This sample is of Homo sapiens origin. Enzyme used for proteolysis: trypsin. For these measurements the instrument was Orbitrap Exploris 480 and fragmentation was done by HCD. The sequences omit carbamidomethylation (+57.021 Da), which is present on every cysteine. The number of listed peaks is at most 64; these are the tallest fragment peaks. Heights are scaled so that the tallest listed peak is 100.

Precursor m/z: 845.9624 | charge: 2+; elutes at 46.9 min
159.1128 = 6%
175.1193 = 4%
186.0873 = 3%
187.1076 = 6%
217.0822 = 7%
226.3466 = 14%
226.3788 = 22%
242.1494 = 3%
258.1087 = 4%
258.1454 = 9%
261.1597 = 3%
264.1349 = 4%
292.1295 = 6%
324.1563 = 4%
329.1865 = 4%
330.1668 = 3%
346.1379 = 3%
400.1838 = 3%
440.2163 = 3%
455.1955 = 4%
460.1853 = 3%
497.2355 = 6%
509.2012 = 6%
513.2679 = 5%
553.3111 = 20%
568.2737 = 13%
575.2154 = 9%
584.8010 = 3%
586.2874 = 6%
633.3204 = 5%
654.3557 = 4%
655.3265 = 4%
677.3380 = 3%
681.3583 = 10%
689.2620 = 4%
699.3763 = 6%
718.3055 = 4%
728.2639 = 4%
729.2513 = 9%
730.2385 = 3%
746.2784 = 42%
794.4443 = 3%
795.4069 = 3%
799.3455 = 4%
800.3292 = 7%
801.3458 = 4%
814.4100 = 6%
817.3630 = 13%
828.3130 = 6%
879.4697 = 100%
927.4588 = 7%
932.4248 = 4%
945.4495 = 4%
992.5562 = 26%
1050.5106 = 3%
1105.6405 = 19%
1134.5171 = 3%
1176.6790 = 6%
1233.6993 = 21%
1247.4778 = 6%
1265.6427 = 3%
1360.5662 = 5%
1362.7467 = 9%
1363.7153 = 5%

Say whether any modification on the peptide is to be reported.
No.

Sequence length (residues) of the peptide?
17 residues.

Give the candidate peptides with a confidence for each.
SVAAEGALLPQTPPSPR (0.99)

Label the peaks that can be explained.
159.1128 = a2, 175.1193 = y1, 187.1076 = b2, 242.1494 = int. VAA, 258.1087 = int. AEG, 258.1454 = b3, 329.1865 = b4, 440.2163 = b5-H2O, 497.2355 = b6-H2O, 553.3111 = y5, 568.2737 = b7-H2O, 586.2874 = b7, 654.3557 = y6, 681.3583 = b8-H2O, 699.3763 = b8, 794.4443 = b9-H2O, 879.4697 = y8, 992.5562 = y9, 1105.6405 = y10, 1176.6790 = y11, 1233.6993 = y12, 1362.7467 = y13